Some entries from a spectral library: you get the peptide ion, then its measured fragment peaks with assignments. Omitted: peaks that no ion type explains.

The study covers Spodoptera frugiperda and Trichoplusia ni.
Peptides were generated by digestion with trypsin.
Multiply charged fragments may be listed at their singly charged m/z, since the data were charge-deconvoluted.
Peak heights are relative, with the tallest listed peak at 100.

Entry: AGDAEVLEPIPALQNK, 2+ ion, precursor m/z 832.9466
129.066   4.9 <b2>; 129.102   17.4 <y1-H2O>; 130.086   6.4 <y1-NH3>; 147.113   13.5 <y1>;
169.097   9.6 <int PA>; 183.149   6.3 <int PI-CO>; 187.072   7.8 <int DA>; 201.087   18.9 <int AE>;
201.123   8.7 <int EV-CO>; 211.144   5.1 <int PI>; 213.160   5.1 <int VL>; 229.118   7.1 <int EV>;
242.150   5.7 <int LQ>; 243.135   5.7 <int LE>; 244.093   32.0 <b3>; 261.156   9.8 <y2>;
282.181   10.1 <int IPA>; 287.134   7.4 <a4>; 300.155   14.1 <int AEV>; 315.130   11.8 <b4>;
342.202   5.4 <int EVL>; 371.203   7.1 <y3-H2O>; 372.187   10.7 <y3-NH3>; 373.135   8.2 <int GDAE>;
389.214   10.1 <y3>; 410.240   15.7 <int PALQ>; 416.178   6.2 <a5>; 426.158   8.3 <b5-H2O>;
444.170   22.3 <b5>; 502.296   12.6 <y4>; 524.279   6.9 <int PALQN>; 543.239   11.7 <b6>;
653.365   11.1 <y6-NH3>; 670.388   100.0 <y6>; 880.524   47.8 <y8>; 991.560   10.7 <y9-H2O>;
1009.569   11.2 <y9>; 1122.658   15.5 <y10>
Match probability: 99%

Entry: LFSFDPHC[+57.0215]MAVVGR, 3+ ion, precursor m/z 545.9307
110.072   24.9 <imm(H)>; 120.081   100.0 <imm(F)>; 158.092   3.3 <y1-NH3>; 171.113   4.3 <int AV>;
175.119   13.2 <y1>; 207.128   4.0 <y4-NH3++>; 232.141   6.9 <y2>; 233.165   41.1 <a2>;
235.121   30.2 <int PH>; 261.160   10.8 <b2>; 298.098   4.2 <int HC[+57.0215]>; 331.209   4.9 <y3>;
350.135   6.2 <int SFD>; 395.150   4.0 <int PHC[+57.0215]>; 430.276   5.7 <y4>; 501.315   10.2 <y5>;
632.354   22.4 <y6>; 792.385   39.7 <y7>; 929.444   64.8 <y8>; 1026.496   67.1 <y9>
Match probability: 99%

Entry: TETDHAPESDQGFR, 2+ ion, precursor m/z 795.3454
110.072   18.2 <imm(H)>; 120.081   2.1 <imm(F)>; 158.092   1.7 <y1-NH3>; 175.119   7.9 <y1>;
181.109   4.3 <int HA-CO>; 203.103   7.3 <a2>; 209.104   12.3 <int HA>; 225.098   2.7 <int DH-CO>;
231.098   10.3 <b2>; 253.094   6.1 <int DH>; 324.130   4.3 <int DHA>; 332.146   1.2 <b3>;
336.130   3.0 <int TDH-H2O>; 354.141   8.1 <int TDH>; 379.209   2.1 <y3>; 425.178   5.3 <int TDHA>;
429.161   2.2 <b4-H2O>; 447.171   1.7 <b4>; 489.257   2.0 <y4-H2O>; 490.242   2.6 <y4-NH3>;
507.268   29.2 <y4>; 556.235   15.8 <a5>; 566.221   5.2 <b5-H2O>; 584.232   17.1 <b5>;
622.297   1.5 <y5>; 627.273   9.9 <a6>; 637.258   7.1 <b6-H2O>; 655.268   17.9 <b6>;
709.326   8.6 <y6>; 786.340   2.9 <precursor-H2O++>; 838.371   2.8 <y7>; 917.413   1.9 <y8-H2O>;
918.400   3.4 <y8-NH3>; 935.422   100.0 <y8>; 989.439   1.5 <y9-NH3>; 1006.459   36.0 <y9>;
1083.419   1.9 <b10>; 1143.519   13.6 <y10>; 1258.548   2.5 <y11>; 1359.593   5.7 <y12>;
1589.674   16.5 <precursor>
Match probability: 99%